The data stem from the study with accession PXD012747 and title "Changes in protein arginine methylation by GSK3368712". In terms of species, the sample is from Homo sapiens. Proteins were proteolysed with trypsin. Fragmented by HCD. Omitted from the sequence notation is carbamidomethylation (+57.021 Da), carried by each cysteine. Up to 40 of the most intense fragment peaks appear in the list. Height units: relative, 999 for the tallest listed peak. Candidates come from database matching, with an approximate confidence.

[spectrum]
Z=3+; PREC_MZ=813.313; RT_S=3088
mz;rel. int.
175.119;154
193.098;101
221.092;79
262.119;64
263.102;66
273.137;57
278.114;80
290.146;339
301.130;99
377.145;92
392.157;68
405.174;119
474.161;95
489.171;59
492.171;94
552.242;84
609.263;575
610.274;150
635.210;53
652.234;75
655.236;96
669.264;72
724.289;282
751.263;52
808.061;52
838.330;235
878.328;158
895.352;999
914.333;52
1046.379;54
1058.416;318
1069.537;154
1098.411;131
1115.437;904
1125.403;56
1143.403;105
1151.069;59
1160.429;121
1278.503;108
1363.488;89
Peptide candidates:
1. GGFDDYGGYNNYGYGNDGFDDR (near certain)
PTMs: none; Theoretical neutral mass: 2436.9156 Da; Cleavages seen: 16 of 21; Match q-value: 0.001; From protein: Heterogeneous nuclear ribonucleoprotein H3 (HNRNPH3, P31942); Measured neutral mass: 2436.917 Da; Cleavage: one end was not made by the enzyme; Order not shown by the fragments: G1-F3, G7-N10
Fragment annotation: 175.12 -> y1 | 290.15 -> y2 | 405.17 -> y3 | 552.24 -> y4 | 609.26 -> y5 | 724.29 -> y6 | 838.33 -> y7 | 895.35 -> y8 | 1058.42 -> y9 | 1115.44 -> y10 | 1278.50 -> y11 | 262.12 -> b3 | 377.15 -> b4 | 492.17 -> b5 | 655.24 -> b6 | 1046.38 -> b10 | 1160.43 -> b11 | 878.33 -> y8-NH3 | 1098.41 -> y10-NH3 | 474.16 -> b5-H2O | 751.26 -> b8-H2O | 914.33 -> b9-H2O | 1143.40 -> b11-NH3 | 1363.49 -> b13-NH3 | 193.10 -> internal YG-CO | 221.09 -> internal YG | 263.10 -> internal FD | 278.11 -> internal YN | 392.16 -> internal YNN